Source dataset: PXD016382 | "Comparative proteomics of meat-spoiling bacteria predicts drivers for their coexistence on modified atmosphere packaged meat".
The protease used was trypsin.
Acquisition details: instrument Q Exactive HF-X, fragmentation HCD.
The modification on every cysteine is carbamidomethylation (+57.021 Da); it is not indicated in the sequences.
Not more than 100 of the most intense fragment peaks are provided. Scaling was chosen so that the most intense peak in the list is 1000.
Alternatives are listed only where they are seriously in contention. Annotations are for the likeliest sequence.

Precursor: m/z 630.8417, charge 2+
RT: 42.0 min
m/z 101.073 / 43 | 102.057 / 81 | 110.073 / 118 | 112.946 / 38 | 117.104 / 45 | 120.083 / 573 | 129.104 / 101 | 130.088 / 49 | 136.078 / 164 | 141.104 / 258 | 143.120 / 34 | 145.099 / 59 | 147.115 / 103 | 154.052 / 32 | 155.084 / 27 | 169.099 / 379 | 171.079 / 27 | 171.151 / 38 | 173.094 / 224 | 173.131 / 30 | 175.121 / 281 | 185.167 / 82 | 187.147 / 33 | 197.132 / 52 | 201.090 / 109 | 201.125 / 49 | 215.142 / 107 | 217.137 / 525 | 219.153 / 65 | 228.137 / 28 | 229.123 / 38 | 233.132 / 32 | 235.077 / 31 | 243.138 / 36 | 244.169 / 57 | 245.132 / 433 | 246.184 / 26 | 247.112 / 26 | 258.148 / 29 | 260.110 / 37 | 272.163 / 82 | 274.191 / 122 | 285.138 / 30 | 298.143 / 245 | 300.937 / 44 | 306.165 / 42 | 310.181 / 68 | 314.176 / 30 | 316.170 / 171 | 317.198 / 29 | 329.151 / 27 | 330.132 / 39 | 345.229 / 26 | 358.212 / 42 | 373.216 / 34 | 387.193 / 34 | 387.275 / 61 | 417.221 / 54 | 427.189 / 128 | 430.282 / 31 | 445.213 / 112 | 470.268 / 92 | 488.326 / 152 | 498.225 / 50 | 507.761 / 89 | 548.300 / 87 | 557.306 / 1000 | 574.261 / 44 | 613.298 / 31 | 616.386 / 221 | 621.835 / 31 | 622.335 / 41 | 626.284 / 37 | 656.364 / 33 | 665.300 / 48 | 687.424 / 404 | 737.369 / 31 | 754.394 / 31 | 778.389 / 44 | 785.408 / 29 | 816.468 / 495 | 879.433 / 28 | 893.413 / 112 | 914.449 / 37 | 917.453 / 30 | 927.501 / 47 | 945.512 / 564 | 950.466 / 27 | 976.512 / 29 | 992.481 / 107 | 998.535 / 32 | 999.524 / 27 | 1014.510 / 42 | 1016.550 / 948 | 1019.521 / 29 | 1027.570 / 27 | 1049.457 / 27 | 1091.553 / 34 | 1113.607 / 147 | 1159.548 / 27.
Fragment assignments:
| m/z | ion |
|---|---|
| 175.121 | y1 |
| 274.191 | y2 |
| 387.275 | y3 |
| 488.326 | y4 |
| 616.386 | y5 |
| 687.424 | y6 |
| 816.468 | y7 |
| 945.512 | y8 |
| 1016.550 | y9 |
| 1113.607 | y10 |
| 557.306 | y10(2+) |
| 245.132 | b2 |
| 316.170 | b3 |
| 445.213 | b4 |
| 574.261 | b5 |
| 927.501 | y8-18 |
| 998.535 | y9-18 |
| 999.524 | y9-17 |
| 548.300 | y10-18(2+) |
| 217.137 | a2 |
| 417.221 | a4 |
| 621.835 | prec-18(2+) |
| 141.104 | internal PA-28 |
| 169.099 | internal PA |
| 173.094 | internal AE-28 |
| 187.147 | internal TI-28 |
| 197.132 | internal TI-18 |
| 201.090 | internal AE |
| 215.142 | internal TI |
| 298.143 | internal PAE |
| 329.151 | internal EAQ |
| 330.132 | internal AEE |
| 427.189 | internal PAEE |
| 498.225 | internal PAEEA |
| 626.284 | internal PAEEAQ |
| 101.073 | imm(Q) |
| 102.057 | imm(E) |
| 120.083 | imm(F) |
| 622.335 | prec-18(2+) 13C |
Proposed peptide: FPAEEAQTIVR
Certainty: confident
Chemical formula: C56H89N15O18 | Backbone bonds with an ion: 10 of 10 | Taxon: Carnobacterium divergens | Measured neutral mass: 1259.669 Da | Residues whose order the peaks leave open: none